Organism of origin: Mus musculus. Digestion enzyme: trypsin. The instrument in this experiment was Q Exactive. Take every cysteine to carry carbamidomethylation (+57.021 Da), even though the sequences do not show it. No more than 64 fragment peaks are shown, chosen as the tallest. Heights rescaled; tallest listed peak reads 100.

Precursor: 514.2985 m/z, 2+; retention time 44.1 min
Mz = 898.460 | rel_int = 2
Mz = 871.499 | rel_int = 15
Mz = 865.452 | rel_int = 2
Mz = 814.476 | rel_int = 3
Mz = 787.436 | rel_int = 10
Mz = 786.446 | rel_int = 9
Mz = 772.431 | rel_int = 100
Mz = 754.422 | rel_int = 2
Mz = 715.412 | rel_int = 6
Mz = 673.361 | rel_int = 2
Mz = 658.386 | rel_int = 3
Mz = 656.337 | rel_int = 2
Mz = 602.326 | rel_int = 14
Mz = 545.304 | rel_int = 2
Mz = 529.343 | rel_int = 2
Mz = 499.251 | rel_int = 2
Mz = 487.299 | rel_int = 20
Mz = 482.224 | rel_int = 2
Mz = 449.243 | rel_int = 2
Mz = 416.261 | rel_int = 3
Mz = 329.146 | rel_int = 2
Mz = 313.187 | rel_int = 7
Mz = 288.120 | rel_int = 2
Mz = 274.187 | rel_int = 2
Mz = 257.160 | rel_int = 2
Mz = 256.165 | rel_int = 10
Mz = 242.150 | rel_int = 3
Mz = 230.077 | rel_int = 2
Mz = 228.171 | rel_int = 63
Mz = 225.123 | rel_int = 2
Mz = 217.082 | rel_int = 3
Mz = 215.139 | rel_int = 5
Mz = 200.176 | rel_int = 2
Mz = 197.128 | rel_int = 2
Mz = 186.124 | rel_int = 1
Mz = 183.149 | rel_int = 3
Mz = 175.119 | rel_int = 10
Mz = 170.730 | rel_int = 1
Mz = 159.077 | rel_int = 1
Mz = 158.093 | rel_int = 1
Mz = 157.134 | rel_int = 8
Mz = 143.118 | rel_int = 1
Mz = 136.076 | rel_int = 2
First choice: AGIALDVNVR
Confidence: near certain, 99%
PTMs: none | Monoisotopic mass: 1026.5822 Da | Precursor error: +0.2 ppm | Matched intensity: 22% | Protein: Ankyrin repeat domain-containing protein SOWAHB (Sowahb, Q8BZW2) | Organism: Mus musculus | Observed mass: 1026.582 Da
Interpreted peaks: 175.119 y1 +R | 274.187 y2 +V | 487.299 y4 +VN | 602.326 y5 +D | 715.412 y6 +L | 786.446 y7 +A | 242.150 b3 +AGI | 313.187 b4 +A | 158.093 y1-17 | 257.160 y2-17 | 329.146 int. DVN